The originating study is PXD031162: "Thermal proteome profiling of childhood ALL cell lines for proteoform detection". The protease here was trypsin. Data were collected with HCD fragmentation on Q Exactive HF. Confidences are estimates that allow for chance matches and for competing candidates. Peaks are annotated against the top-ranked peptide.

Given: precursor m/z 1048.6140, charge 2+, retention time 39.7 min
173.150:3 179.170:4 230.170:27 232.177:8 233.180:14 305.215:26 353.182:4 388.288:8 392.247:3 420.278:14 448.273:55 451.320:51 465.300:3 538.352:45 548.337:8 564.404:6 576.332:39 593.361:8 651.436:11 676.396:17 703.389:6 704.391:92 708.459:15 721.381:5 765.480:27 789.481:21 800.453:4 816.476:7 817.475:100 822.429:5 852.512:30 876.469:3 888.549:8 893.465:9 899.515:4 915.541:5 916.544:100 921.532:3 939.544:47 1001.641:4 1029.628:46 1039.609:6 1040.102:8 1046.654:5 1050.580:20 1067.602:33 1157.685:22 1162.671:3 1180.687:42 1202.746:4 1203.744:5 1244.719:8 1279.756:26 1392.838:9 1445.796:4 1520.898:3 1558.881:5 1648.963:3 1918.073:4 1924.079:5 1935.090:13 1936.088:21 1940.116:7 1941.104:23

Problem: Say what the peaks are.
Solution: y1 (451.32), y2 (538.35), y3 (651.44), y4 (708.46), y5 (765.48), y6 (852.51), y7 (939.54), y8 (1067.60), y9 (1180.69), y10 (1279.76), y11 (1392.84), y12 (1520.90), y13 (1648.96), b1 (448.27), b2 (576.33), b3 (704.39), b4 (817.48), b5 (916.54), b6 (1029.63), b7 (1157.69), b8 (1244.72), b11 (1445.80), b12 (1558.88), y7-H2O (921.53), y8-NH3 (1050.58), y9-H2O (1162.67), y13-NH3 2+ (816.48), b4-NH3 (800.45), b5-NH3 (899.52), a1 (420.28), a2 (548.34), a3 (676.40), a4 (789.48), a5 (888.55), prec-H2O 2+ (1039.61), prec-NH3 2+ (1040.10), whole tag (305.22)

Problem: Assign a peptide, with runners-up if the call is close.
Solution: (+304.21)-E(+14.02)QQIVIQSSGGLSK(+304.21), probable